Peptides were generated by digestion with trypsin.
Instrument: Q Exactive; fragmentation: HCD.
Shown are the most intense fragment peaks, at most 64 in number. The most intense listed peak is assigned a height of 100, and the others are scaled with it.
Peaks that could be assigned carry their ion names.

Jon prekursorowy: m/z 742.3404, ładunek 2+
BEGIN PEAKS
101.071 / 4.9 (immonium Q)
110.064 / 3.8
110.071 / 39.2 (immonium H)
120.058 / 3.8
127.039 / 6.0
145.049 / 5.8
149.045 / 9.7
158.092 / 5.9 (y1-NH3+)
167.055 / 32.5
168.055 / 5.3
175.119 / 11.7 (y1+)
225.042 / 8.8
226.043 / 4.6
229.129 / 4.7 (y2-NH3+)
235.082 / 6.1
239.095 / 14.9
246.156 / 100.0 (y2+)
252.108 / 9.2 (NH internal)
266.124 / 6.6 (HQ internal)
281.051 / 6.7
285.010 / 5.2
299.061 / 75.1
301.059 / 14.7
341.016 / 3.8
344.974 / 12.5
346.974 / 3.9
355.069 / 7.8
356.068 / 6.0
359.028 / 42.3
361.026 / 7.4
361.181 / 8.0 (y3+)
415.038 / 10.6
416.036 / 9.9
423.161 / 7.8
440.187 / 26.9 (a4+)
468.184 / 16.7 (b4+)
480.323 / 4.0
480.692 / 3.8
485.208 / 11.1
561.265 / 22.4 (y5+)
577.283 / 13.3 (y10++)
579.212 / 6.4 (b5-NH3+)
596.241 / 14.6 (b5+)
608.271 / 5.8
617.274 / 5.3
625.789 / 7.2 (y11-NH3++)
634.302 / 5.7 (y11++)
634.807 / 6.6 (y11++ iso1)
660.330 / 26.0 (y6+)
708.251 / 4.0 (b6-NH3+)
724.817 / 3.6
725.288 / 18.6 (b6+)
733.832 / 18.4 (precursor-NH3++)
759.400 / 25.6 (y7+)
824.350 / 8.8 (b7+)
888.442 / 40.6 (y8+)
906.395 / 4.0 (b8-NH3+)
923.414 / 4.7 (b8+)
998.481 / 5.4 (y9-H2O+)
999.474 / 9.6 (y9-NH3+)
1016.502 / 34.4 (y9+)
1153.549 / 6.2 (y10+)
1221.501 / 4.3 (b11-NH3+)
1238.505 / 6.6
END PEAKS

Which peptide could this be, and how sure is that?
- TDNHQEVVAEDAR [99%]

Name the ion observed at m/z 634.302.
Ion y11++ is the peak at m/z 634.302: the last 11 residues (NHQEVVAEDAR), charge 2+.

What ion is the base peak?
It is y2+ at m/z 246.156: the last 2 residues (AR), charge 1+.